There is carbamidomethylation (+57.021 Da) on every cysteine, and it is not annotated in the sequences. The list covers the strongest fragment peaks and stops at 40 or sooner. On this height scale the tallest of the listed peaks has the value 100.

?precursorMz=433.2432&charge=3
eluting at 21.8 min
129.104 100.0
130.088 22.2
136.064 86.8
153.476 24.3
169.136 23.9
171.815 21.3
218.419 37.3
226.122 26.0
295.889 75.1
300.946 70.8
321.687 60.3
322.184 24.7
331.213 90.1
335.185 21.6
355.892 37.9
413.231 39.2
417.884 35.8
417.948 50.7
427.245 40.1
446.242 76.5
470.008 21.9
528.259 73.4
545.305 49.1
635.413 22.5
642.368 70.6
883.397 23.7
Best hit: RGAQDKPVN(deam)GVR
Probability correct: 99%
Modified residues: deamidation on N9; Elemental formula: C53H92N20O18; Calculated mass: 1296.6898 Da; Precursor error: +13.8 ppm; Intensity explained: 33%; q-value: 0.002; Protein: Peptidyl-prolyl cis-trans isomerase (RAK27_00035, A0AAW9JKY5); Location: 178-189; Measured neutral mass: 1296.708 Da; Residues whose order the peaks leave open: R1-Q4, P7-V8, G10-R12
Assignments: 331.213 is y3, 446.242 is y4, 642.368 is y6, 321.687 is y6(2+), 413.231 is b4, 528.259 is b5

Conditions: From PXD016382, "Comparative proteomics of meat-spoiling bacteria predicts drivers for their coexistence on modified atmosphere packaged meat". Sample details: material: bacterial cells; medium: meat simulation medium; time: exponential growth phase. The protease used was trypsin. Setup: Q Exactive HF-X, HCD.